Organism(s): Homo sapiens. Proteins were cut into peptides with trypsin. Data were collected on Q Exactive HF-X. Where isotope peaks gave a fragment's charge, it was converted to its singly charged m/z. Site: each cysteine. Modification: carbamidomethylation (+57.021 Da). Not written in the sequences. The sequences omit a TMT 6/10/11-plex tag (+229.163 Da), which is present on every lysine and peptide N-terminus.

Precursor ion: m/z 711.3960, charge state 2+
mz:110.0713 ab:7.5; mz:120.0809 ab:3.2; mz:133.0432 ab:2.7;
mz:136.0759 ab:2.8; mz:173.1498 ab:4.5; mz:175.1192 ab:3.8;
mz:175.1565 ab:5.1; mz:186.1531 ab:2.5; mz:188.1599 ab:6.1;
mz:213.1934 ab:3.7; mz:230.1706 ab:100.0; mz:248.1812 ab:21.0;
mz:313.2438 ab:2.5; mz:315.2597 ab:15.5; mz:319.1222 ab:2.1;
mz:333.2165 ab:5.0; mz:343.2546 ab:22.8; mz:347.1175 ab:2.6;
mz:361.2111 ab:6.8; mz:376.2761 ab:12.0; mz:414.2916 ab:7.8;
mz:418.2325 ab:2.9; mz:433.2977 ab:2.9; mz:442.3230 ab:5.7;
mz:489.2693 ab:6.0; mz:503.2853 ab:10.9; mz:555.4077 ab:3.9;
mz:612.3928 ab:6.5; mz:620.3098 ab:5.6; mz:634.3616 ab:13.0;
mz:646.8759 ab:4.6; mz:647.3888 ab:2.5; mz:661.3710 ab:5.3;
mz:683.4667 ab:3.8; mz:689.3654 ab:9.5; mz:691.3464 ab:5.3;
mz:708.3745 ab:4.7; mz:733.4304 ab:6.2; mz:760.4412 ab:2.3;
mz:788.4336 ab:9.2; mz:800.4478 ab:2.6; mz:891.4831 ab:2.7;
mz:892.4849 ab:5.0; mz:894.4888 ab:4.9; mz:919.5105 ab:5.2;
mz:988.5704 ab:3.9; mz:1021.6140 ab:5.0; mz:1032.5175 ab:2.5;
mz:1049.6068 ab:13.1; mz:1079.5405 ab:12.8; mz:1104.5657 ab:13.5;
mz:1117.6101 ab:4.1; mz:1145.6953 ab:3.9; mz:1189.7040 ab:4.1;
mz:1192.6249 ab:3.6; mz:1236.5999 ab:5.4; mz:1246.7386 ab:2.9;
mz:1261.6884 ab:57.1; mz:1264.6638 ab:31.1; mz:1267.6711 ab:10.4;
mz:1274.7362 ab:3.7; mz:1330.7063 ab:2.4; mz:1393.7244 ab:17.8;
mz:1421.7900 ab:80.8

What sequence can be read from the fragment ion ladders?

Precursor: m/z 711.3960; charge: 2+; neutral mass: 1420.777 Da.

y ions read from the C-terminal end; the starting point is water plus a proton (19.018):
y 634.3616: +615.3438 = a gap that this step does not resolve
y 733.4304: +99.0688 = V
y 919.5105: +186.0801 = W
y 1079.5405: +160.0300 = C(+57.02)
How far from the last y ion to MH+? 342.24 = L/I with the terminal +229.16

b series, N-terminal end first, starting from the mass of a proton (1.007):
b1 343.2546: +342.2473 = L/I with the terminal +229.16
b2 503.2853: +160.0307 = C(+57.02)
b3 689.3654: +186.0801 = W
b4 788.4336: +99.0682 = V
b5 1145.6953: +357.2617 = K(+229.16)
b6 1274.7362: +129.0409 = E
Step from the last b ion to MH+ less water: 129.04 = E

Assigned peptide ICWVKEE, theoretical mass 1420.779 Da. The masses do not tell L from I, so that choice is not read from the ladders.

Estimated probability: 99%
Assigned peaks:
| m/z | ion |
|---|---|
| 133.0432 | C(cam) immonium |
| 230.1706 | cleaved tag |
| 315.2597 | a1 |
| 343.2546 | b1 |
| 503.2853 | b2 |
| 634.3616 | y3 |
| 661.3710 | a3 |
| 689.3654 | b3 |
| 733.4304 | y4 |
| 760.4412 | a4 |
| 788.4336 | b4 |
| 919.5105 | y5 |
| 1079.5405 | y6 |
| 1145.6953 | b5 |
| 1246.7386 | a6 |
| 1274.7362 | b6 |
| 1421.7900 | parent |